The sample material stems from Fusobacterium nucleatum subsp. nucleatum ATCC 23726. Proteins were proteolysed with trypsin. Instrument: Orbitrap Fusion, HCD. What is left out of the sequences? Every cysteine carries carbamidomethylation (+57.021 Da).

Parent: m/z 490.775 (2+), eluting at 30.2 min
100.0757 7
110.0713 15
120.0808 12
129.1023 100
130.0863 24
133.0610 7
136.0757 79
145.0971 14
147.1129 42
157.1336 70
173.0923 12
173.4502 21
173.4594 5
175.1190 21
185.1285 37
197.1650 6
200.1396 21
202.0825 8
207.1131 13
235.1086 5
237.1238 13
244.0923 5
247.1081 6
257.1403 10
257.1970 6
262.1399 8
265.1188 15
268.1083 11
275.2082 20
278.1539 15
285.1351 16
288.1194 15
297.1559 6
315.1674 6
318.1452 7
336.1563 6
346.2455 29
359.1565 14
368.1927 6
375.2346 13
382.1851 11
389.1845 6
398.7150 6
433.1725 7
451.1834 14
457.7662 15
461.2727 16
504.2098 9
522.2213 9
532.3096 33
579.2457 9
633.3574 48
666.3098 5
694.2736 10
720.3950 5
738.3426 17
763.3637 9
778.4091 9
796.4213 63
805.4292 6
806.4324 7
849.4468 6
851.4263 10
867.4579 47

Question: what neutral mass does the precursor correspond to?
Subtract 1.00728 from the m/z and multiply the result by 2: 979.535 Da.

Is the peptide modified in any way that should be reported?
No modifications to list.

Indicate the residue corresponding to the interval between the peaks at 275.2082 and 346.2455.
That is a gap of 71.0373, so it matches alanine (A) (residue mass 71.0371).

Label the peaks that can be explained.
129.10 (y1-H2O), 136.08 (imm Y), 157.13 (a2), 796.42 (y7), 633.36 (y6), 867.46 (y8), 147.11 (y1), 185.13 (b2), 532.31 (y5), 346.25 (y3), 130.09 (y1-NH3), 200.14 (AK internal), 275.21 (y2), 461.27 (y4), 288.12 (TAD internal), 265.12 (YT internal), 451.18 (YTAD internal), 359.16 (TADA internal), 145.10 (TA-CO internal), 207.11 (AY-CO internal), 237.12 (YT-CO internal), 173.09 (TA internal), 778.41 (y7-H2O), 318.15 (AYT-H2O internal), 315.17 (DAK internal), 398.72 (y7++), 336.16 (AYT internal), 247.11 (YT-H2O internal), 257.20 (y2-H2O), 849.45 (y8-H2O), 235.11 (AY internal)

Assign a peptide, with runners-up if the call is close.
IAYTADAKK
How sure: 0.99
Lower-ranked matches: none in contention

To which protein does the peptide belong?
Cobyric acid synthase (cobQ, D5RAB2), residues 97 to 105.

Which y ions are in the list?
y1, y2, y3, y4, y5, y6, y7 and y8.